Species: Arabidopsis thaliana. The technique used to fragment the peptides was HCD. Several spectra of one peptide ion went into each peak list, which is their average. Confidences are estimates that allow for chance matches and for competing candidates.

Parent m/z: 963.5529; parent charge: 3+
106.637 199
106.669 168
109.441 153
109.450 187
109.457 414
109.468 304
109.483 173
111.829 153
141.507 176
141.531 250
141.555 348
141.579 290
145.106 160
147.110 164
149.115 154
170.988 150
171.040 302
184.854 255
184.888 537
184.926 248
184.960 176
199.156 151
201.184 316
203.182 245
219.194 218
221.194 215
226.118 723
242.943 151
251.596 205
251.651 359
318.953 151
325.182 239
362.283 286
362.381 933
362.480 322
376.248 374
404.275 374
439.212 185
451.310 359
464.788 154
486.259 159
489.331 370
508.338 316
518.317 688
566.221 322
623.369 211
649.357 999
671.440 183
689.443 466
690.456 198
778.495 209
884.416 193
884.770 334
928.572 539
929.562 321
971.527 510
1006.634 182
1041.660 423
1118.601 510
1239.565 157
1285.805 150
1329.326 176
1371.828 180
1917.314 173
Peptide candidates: {"(+304.21)-ALLSPAALIAQ(+0.98)N(+0.98)AGVEGEVVVEK(+304.21)": 0.90}
Theoretical neutral mass: 2887.6368 Da
Explained intensity: 18%
Protein match: Chaperonin 60 subunit alpha 1, chloroplastic (CPN60A1, P21238)
Position in protein: 492-514
Order taken from the database: L3-S4, P5-A7, I9-V19, V20-E22
Annotation: 376.248 -> b1 | 451.310 -> y1 | 489.331 -> b2 | 671.440 -> b4-H2O | 689.443 -> b4 | 690.456 -> b4 13C | 778.495 -> y4 | 928.572 -> b7 | 929.562 -> b7 13C | 1041.660 -> b8